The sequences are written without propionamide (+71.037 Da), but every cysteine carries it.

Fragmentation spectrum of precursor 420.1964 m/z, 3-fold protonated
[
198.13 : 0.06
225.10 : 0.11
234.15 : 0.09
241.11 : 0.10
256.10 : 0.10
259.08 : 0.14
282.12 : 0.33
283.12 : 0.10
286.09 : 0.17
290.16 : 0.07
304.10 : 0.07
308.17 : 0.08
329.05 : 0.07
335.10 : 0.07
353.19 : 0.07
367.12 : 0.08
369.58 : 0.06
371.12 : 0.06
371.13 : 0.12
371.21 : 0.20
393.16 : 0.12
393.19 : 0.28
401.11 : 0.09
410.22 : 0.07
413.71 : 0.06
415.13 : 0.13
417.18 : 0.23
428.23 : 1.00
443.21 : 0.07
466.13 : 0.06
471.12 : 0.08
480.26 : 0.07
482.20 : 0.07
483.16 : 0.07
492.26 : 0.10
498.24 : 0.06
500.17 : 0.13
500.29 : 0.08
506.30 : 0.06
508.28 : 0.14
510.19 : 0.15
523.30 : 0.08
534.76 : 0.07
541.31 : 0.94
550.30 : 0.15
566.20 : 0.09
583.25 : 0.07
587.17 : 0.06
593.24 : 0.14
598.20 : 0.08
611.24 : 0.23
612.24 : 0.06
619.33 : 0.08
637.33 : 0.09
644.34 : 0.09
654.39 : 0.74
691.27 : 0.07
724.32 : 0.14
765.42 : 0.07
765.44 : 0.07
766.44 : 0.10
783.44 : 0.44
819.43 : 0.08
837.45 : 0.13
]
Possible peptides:
#1 GDECELLGHSK - firm
Modifications: only the fixed ones | Formula: C51H83N15O20S | Calculated mass: 1257.5660 Da | Cleavages seen: 6 of 10 | Protein match: Elongation factor Tu, mitochondrial (TUFM, P49411) | Organism: Homo sapiens | Residues the ladder does not order: G1-C4, S10-K11
Assigned peaks: int HS at 225.10, y2+ at 234.15, int GHS at 282.12, int LGH at 308.17, y3-H2O+ at 353.19, y3+ at 371.21, y4-H2O+ at 410.22, int CEL at 417.18, y4+ at 428.23, y5-H2O+ at 523.30, y9-H2O++ at 534.76, y5+ at 541.31, b5-H2O+ at 587.17, y6+ at 654.39, y7-H2O+ at 765.42, y7+ at 783.44

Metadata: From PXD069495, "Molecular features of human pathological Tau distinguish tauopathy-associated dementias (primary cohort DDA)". The sample material stems from Homo sapiens. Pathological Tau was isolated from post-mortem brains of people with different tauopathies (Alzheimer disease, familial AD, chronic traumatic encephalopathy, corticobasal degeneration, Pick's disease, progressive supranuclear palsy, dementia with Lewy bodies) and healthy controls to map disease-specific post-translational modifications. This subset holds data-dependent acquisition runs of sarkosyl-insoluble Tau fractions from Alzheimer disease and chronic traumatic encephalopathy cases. Conditions of this sample: material: cerebral cortex; clinical group: chronic traumatic encephalopathy; extract: sarkosyl-insoluble fraction. Digestion protease: trypsin. Instrument of acquisition: timsTOF Pro.